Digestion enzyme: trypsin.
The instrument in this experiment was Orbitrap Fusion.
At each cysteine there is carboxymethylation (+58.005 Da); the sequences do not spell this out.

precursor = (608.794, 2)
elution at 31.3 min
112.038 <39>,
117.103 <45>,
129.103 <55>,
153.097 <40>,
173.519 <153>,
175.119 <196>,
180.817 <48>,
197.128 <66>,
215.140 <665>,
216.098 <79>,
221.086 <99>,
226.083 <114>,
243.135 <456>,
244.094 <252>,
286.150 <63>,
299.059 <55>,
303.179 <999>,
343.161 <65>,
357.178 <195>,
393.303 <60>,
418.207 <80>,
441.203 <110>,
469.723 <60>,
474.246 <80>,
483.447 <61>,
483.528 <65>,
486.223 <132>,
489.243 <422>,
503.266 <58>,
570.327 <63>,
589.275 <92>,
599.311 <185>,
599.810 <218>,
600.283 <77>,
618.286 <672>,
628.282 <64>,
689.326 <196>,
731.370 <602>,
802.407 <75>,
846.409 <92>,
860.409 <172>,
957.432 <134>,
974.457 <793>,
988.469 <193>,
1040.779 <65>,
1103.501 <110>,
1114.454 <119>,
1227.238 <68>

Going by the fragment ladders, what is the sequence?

The 2+ precursor at m/z 608.794 corresponds to a neutral mass of 1215.573 Da.

y ladder (C-terminus first), start = water + proton (19.018):
y1 175.119: +156.101 = R
y2 303.179: +128.060 = Q
y3 418.207: +115.028 = D
y4 489.243: +71.036 = A
y5 618.286: +129.043 = E
y6 731.370: +113.084 = L/I
y7 860.409: +129.039 = E
y8 974.457: +114.048 = N
y9 1103.501: +129.044 = E
Taking the last y ion from MH+ leaves 113.08 = L/I

b series, N-terminal residue first, counted from a proton (1.007):
b2 243.135: +242.128 = a gap that may be E + L/I, or K + N (this step gives no order)
b3 357.178: +114.043 = N
b4 486.223: +129.045 = E
b5 599.311: +113.088 = L/I

The matched sequence, LENELEADQR, has a theoretical mass of 1215.573 Da. The ladders do not distinguish L from I.

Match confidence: secure, 99%
Annotation:
y1+: 175.119
a2+: 215.140
internal EN-CO: 216.098
internal EN-H2O: 226.083
b2+: 243.135
internal EN: 244.094
y2-NH3+: 286.150
y2+: 303.179
b3+: 357.178
y3+: 418.207
b4+: 486.223
y4+: 489.243
b5+: 599.311
precursor-NH3++: 600.283
y5+: 618.286
y6+: 731.370
y7+: 860.409
y8-NH3+: 957.432
y8+: 974.457
y9+: 1103.501